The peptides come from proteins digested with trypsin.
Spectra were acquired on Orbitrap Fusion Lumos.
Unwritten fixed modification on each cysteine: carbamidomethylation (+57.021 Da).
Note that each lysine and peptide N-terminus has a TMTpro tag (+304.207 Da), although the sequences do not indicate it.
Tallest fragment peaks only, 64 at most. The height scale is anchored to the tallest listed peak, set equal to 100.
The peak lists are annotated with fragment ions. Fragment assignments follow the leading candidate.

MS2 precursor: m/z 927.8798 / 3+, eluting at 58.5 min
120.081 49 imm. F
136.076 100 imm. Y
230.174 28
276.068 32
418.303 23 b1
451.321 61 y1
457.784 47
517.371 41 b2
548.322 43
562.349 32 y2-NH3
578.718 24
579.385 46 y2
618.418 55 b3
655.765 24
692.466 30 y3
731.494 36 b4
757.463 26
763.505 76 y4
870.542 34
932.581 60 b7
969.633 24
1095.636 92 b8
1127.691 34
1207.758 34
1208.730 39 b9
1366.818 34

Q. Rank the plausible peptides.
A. LVTIGSGYIFATTGYGIALQK, very strong

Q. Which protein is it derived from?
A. Glutamate receptor ionotropic, NMDA 2A (Grin2a, P35436), residues 747 to 767.